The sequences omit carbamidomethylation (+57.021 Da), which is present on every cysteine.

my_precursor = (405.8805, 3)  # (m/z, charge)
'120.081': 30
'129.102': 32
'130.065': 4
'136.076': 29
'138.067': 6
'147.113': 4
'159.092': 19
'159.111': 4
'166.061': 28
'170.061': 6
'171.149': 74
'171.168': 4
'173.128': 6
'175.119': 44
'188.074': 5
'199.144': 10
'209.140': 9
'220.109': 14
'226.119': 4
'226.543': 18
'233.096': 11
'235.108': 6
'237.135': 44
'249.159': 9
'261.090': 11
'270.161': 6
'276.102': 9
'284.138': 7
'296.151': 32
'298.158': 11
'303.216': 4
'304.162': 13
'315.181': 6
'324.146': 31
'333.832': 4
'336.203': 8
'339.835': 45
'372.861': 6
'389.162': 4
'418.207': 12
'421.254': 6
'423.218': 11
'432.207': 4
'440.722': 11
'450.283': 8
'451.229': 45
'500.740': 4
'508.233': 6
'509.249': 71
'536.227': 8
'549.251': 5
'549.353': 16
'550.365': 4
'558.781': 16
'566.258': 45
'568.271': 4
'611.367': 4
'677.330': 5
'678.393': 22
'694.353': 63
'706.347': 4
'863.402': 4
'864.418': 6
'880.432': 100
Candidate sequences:
#1 VVHWKDFER (confident)
Mods: none | Matched intensity: 69% | Backbone bonds with an ion: 8 of 8 | Taxon: Fervidobacterium changbaicum
Identified fragments:
* 120.081 = F immonium
* 159.092 = W immonium
* 171.149 = a2
* 175.119 = y1
* 199.144 = b2
* 209.140 = internal-VH-CO
* 226.119 = y3^2+
* 237.135 = internal-VH
* 296.151 = internal-HW-CO
* 304.162 = y2
* 315.181 = internal-WK
* 324.146 = internal-HW
* 336.203 = b3
* 339.835 = y7^3+
* 372.861 = y8^3+
* 423.218 = internal-VHW
* 432.207 = y6-NH3^2+
* 440.722 = y6^2+
* 451.229 = y3
* 500.740 = y7-NH3^2+
* 509.249 = y7^2+
* 558.781 = y8^2+
* 566.258 = y4
* 677.330 = y5-NH3
* 694.353 = y5
* 863.402 = y6-NH3
* 880.432 = y6

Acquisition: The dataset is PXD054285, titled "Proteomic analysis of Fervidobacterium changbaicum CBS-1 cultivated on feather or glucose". The specimen is from Fervidobacterium changbaicum. Sample details: strain: CBS-1; genome: CP026721. Digestion enzyme: trypsin. Measurements were performed with Orbitrap Exploris 480 as the instrument.